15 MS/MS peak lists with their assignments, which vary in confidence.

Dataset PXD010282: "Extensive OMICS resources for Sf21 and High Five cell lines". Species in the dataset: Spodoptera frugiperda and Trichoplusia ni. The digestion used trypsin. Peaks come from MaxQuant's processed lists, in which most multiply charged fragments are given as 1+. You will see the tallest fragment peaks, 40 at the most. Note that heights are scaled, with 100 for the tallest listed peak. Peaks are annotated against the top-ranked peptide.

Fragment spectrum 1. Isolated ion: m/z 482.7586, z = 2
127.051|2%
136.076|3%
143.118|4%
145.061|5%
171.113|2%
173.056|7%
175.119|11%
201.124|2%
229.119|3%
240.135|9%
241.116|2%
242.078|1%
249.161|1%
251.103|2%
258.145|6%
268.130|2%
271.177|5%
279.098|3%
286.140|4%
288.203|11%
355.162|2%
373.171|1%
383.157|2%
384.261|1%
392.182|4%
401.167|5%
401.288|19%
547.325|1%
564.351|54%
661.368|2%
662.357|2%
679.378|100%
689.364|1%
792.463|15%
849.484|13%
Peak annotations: [(175.119, "y1"), (288.203, "y2"), (564.351, "y4"), (679.378, "y5"), (286.140, "b2"), (401.167, "b3"), (271.177, "y2-17"), (547.325, "y4-17"), (661.368, "y5-18"), (662.357, "y5-17"), (268.130, "b2-18"), (383.157, "b3-18"), (258.145, "a2"), (373.171, "a3"), (201.124, "int. DI-28"), (229.119, "int. DI"), (392.182, "int. DIY"), (136.076, "imm(Y)")]
Suggested sequence: (+43.01)-IEDIYLR - 0.35 / (+43.01)-LEDIYIR - 0.35 / (+43.01)-IEDYILR - 0.15

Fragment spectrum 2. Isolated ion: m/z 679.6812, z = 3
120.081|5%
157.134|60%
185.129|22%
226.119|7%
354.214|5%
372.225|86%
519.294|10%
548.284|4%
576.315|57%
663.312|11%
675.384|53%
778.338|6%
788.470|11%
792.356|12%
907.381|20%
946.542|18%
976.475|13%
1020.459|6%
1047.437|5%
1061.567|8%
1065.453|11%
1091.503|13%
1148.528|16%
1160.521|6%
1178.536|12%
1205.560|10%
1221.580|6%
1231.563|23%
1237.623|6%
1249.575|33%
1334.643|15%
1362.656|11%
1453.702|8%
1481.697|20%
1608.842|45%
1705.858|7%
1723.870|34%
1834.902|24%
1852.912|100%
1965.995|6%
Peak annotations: [(372.225, "y4"), (519.294, "y5"), (576.315, "y6"), (675.384, "y7"), (788.470, "y8"), (946.542, "y10"), (1061.567, "y11"), (1608.842, "y15"), (1723.870, "y16"), (1852.912, "y17"), (1965.995, "y18"), (185.129, "b2"), (976.475, "b8"), (1091.503, "b9"), (1148.528, "b10"), (1249.575, "b11"), (1362.656, "b12"), (354.214, "y4-18"), (1705.858, "y16-18"), (1834.902, "y17-18"), (1231.563, "b11-18"), (157.134, "a2"), (1221.580, "a11"), (226.119, "int. PGA"), (548.284, "int. DYRI"), (120.081, "imm(F)")]
Suggested sequence: ALEDYRIDN(+0.98)GTIVGFPGAK - 0.99
Mods: deamidation on N9
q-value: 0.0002

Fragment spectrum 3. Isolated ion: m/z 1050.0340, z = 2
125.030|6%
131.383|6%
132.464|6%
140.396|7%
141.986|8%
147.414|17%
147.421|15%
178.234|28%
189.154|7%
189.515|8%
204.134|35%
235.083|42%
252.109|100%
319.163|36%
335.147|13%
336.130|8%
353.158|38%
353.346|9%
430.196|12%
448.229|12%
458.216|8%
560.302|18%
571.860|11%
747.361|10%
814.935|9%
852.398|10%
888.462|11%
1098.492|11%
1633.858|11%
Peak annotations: [(204.134, "y2"), (319.163, "y3"), (560.302, "y5"), (888.462, "y8"), (1633.858, "y15"), (252.109, "b2"), (353.158, "b3"), (1098.492, "b10"), (430.196, "y4-17"), (235.083, "b2-17"), (335.147, "b3-18"), (336.130, "b3-17"), (448.229, "b4-18"), (852.398, "b8-18")]
Suggested sequence: NHTLSTESVEITQVIQN(+0.98)GK - 0.90
Mods: deamidation on N17
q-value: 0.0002

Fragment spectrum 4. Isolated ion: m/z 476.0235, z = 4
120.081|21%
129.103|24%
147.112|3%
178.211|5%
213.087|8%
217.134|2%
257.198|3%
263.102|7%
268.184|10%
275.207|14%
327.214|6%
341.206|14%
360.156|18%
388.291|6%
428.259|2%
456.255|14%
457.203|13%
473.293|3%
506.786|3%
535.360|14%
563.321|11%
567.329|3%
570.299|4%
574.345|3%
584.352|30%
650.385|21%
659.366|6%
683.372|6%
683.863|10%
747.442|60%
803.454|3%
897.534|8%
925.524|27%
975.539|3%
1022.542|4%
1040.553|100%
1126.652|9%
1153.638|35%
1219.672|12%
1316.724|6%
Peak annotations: [(147.112, "y1"), (275.207, "y2"), (388.291, "y3"), (535.360, "y4"), (268.184, "y4^2"), (650.385, "y5"), (747.442, "y6"), (1219.672, "y10"), (1316.724, "y11"), (327.214, "b3"), (456.255, "b4"), (584.352, "b5"), (341.206, "b6^2"), (925.524, "b8"), (1040.553, "b9"), (1153.638, "b10"), (129.103, "y1-18"), (257.198, "y2-18"), (567.329, "b5-17"), (1022.542, "b9-18"), (428.259, "a4"), (897.534, "a8"), (213.087, "int. PD"), (263.102, "int. FD"), (360.156, "int. PFD"), (120.081, "imm(F)")]
Suggested sequence: RGIEKPPFDLPDFIKK picked at isotope +1 - 0.99
Mods: none
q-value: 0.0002

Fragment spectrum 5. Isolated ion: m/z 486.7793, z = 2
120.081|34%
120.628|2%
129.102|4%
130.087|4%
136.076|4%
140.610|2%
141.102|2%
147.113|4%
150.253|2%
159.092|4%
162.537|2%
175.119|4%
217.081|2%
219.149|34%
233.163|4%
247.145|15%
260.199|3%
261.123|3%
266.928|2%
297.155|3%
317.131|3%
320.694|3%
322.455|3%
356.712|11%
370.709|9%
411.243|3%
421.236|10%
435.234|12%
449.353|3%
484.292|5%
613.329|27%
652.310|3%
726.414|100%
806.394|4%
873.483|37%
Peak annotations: [(175.119, "y1"), (484.292, "y4"), (613.329, "y5"), (726.414, "y6"), (873.483, "y7"), (247.145, "b2"), (219.149, "a2"), (120.081, "imm(F)")]
Suggested sequence: VFLEN(-17.03)VIR - 0.70

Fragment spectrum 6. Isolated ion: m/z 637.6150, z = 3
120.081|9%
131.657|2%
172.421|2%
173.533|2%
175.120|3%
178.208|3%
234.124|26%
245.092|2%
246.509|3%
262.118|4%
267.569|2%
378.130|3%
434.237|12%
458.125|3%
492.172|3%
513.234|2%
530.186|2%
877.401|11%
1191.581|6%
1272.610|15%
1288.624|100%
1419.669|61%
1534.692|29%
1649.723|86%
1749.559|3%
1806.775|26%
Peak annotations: [(175.120, "y1"), (434.237, "y4"), (877.401, "y9"), (1191.581, "y12"), (1288.624, "y13"), (1419.669, "y14"), (1534.692, "y15"), (1649.723, "y16"), (262.118, "b2"), (492.172, "b4"), (245.092, "b2-17"), (234.124, "a2"), (378.130, "int. FDD"), (120.081, "imm(F)")]
Suggested sequence: NFDDMPASRPGSSDTSAR - 0.90
Mods: none
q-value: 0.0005

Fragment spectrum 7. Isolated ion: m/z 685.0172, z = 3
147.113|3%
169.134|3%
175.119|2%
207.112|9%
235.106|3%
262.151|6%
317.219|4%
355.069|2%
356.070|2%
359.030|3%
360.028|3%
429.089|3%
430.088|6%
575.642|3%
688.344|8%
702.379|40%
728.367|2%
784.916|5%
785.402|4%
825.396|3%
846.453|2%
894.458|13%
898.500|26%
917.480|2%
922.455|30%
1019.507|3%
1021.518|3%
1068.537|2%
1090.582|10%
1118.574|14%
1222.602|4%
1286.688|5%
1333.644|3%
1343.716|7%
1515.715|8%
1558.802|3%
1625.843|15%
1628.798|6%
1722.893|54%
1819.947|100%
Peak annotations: no ion series assigned
Suggested sequence: not identified

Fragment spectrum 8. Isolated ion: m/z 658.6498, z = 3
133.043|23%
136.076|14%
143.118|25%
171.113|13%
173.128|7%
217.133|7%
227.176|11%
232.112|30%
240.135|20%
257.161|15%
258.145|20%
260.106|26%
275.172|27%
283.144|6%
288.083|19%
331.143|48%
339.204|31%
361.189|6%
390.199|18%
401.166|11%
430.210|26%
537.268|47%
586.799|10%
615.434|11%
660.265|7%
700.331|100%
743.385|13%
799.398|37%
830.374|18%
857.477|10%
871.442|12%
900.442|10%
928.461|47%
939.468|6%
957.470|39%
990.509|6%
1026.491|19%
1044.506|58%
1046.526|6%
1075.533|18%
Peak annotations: [(275.172, "y2"), (390.199, "y3"), (537.268, "y4"), (700.331, "y5"), (799.398, "y6"), (900.442, "y7"), (957.470, "y8"), (1044.506, "y9"), (171.113, "b2"), (331.143, "b3"), (430.210, "b4"), (830.374, "b8"), (257.161, "y2-18"), (258.145, "y2-17"), (939.468, "y8-18"), (1026.491, "y9-18"), (143.118, "a2"), (232.112, "int. VC(+57.02)-28"), (260.106, "int. VC(+57.02)"), (288.083, "int. N(+0.98)GD"), (401.166, "int. LN(+0.98)GD"), (133.043, "imm(C(cam))"), (136.076, "imm(Y)")]
Suggested sequence: AVC(+57.02)VLN(+0.98)GDVSGTVYFDQK picked at isotope +1 - 0.90
Mods: carbamidomethylation on C3 and deamidation on N6

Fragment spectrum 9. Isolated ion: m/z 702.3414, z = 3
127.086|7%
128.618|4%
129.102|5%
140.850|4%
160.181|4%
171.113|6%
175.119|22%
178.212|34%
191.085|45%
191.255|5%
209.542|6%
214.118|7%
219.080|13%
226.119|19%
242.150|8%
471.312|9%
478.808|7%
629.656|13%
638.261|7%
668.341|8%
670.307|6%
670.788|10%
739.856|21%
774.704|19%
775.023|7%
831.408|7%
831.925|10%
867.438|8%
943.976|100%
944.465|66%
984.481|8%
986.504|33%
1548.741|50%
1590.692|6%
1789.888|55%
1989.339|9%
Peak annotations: [(175.119, "y1"), (986.504, "y8"), (1548.741, "y14"), (1789.888, "y17"), (943.976, "y18^2"), (219.080, "b2"), (191.085, "a2"), (226.119, "int. APG"), (242.150, "int. GAL")]
Suggested sequence: M(+15.99)APGALAAGTFN(+0.98)DRTNPLDR - 0.85
Mods: oxidation on M1 and deamidation on N12
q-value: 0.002

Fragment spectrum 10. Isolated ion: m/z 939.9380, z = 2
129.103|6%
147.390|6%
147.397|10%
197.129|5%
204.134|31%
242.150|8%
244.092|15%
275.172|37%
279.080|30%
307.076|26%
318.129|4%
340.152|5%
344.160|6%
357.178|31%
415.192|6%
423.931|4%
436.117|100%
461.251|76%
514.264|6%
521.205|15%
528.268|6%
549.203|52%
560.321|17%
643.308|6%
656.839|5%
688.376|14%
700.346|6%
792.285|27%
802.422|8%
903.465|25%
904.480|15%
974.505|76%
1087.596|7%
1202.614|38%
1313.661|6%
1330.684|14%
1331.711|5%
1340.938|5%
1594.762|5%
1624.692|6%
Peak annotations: [(204.134, "y2"), (275.172, "y3"), (461.251, "y4"), (560.321, "y5"), (688.376, "y6"), (802.422, "y7"), (903.465, "y8"), (974.505, "y9"), (1087.596, "y10"), (1202.614, "y11"), (1330.684, "y12"), (307.076, "b2"), (436.117, "b3"), (549.203, "b4"), (792.285, "b6"), (129.103, "y1-18"), (1313.661, "y12-17"), (656.839, "y12-18^2"), (279.080, "a2"), (521.205, "a4"), (242.150, "int. IQ"), (244.092, "int. QD"), (357.178, "int. IQD"), (415.192, "int. ATNQ")]
Suggested sequence: C(+39.99)YEIQDIATNQVWAGK - 0.75

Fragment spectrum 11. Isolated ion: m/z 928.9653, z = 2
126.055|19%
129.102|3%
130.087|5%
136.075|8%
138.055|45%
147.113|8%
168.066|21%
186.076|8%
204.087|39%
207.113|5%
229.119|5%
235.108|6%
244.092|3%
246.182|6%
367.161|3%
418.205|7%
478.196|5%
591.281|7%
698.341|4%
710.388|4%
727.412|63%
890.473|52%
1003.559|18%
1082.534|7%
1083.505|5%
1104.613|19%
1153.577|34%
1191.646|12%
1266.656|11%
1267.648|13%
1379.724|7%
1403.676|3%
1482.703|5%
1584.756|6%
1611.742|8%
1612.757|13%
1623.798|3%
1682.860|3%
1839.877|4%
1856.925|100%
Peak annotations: [(147.113, "y1"), (246.182, "y2"), (1153.577, "y11"), (1266.656, "y12"), (1379.724, "y13"), (235.108, "b2"), (478.196, "b4"), (591.281, "b5"), (1082.534, "b10"), (1482.703, "b14"), (1611.742, "b15"), (129.102, "y1-18"), (130.087, "y1-17"), (207.113, "a2"), (1856.925, "prec"), (136.075, "imm(Y)"), (1612.757, "b15 M+1")]
Suggested sequence: YADQLIAEGVVTAEEVK, carrying a sodium ion in place of a proton (+21.982 Da) at an undetermined site - 0.90

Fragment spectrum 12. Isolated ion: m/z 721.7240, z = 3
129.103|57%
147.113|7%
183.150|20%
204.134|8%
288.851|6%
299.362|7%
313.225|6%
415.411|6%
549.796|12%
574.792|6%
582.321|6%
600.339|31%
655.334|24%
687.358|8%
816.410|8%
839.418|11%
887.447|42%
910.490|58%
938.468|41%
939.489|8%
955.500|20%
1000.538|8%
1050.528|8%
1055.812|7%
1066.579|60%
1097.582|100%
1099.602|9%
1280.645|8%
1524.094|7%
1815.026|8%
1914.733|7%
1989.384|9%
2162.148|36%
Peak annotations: [(147.113, "y1"), (204.134, "y2"), (600.339, "y6"), (687.358, "y7"), (816.410, "y8"), (887.447, "y9"), (1000.538, "y10"), (1097.582, "y11"), (655.334, "b5"), (839.418, "b7"), (1066.579, "b9"), (582.321, "b10^2"), (129.103, "y1-18")]
Suggested sequence: RW(+15.99)QPAPSVKPIAESPGELGK - 0.60 / RWQP(+15.99)APSVKPIAESPGELGK - 0.10
Localization is not certain.

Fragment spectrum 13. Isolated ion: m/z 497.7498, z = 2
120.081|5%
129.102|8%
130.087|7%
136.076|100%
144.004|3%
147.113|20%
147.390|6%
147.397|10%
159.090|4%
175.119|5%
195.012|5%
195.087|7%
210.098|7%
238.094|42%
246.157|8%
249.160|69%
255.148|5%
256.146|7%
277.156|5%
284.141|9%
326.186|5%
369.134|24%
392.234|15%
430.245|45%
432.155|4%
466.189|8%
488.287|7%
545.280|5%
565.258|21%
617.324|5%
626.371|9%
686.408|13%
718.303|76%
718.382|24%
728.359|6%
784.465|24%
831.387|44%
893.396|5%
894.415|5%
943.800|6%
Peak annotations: [(147.113, "y1"), (430.245, "y3"), (626.371, "y5"), (238.094, "b2"), (369.134, "b3"), (466.189, "b4"), (565.258, "b5"), (129.102, "y1-18"), (130.087, "y1-17"), (210.098, "a2"), (159.090, "imm(W)")]
Suggested sequence: (+43.01)-GHMPVPWK - 0.75

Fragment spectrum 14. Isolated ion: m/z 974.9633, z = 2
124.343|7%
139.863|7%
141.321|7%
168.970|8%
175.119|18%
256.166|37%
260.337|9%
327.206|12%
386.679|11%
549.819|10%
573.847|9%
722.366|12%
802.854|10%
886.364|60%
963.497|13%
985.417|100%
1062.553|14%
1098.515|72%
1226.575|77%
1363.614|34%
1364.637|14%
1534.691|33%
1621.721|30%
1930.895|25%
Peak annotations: [(175.119, "y1"), (886.364, "y6"), (985.417, "y7"), (1098.515, "y8"), (1226.575, "y9"), (1363.614, "y10"), (1534.691, "y12"), (1621.721, "y13"), (256.166, "b3"), (327.206, "b4"), (722.366, "b8"), (963.497, "b10"), (1062.553, "b11"), (802.854, "y13-17^2")]
Suggested sequence: AALASGNHQIVEMC(+57.02)YQR picked at isotope +1 - 0.99
Mods: carbamidomethylation on C14
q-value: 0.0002

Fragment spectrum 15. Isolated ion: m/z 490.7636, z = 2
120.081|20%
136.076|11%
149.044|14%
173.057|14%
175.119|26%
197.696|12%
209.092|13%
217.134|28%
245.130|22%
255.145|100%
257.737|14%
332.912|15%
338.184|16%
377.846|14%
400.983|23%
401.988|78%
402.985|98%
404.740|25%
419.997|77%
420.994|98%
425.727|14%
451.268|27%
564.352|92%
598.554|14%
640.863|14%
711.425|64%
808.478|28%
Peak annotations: [(175.119, "y1"), (338.184, "y2"), (451.268, "y3"), (564.352, "y4"), (245.130, "b2"), (217.134, "a2"), (120.081, "imm(F)"), (136.076, "imm(Y)")]
Suggested sequence: PFDGILYR - 0.98
Mods: none
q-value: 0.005